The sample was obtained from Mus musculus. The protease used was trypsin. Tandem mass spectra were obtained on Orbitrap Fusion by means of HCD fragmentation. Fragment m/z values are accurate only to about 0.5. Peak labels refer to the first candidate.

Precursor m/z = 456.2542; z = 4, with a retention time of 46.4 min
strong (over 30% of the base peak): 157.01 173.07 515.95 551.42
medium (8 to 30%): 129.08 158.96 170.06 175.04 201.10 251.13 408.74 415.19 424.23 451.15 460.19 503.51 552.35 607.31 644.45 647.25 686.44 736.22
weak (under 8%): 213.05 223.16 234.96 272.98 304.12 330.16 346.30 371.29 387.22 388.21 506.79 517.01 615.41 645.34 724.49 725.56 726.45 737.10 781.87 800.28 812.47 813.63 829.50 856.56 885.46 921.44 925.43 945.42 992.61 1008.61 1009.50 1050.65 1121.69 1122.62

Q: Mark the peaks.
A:
* 175.04 = y1 +R
* 304.12 = y2 +E
* 460.19 = y4 +GV
* 607.31 = y5 +F
* 736.22 = y6 +E
* 921.44 = y8 +GK
* 686.44 = y12++
* 503.51 = y13+++ +H
* 201.10 = b2 +SL
* 157.01 = y1-H2O
* 173.07 = a2
* 451.15 = b4 or b8++
* 737.10 = y6 isotope

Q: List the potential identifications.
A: SLLHHILSGKEFGVER
ID confidence: 99%

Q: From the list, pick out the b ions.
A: b2.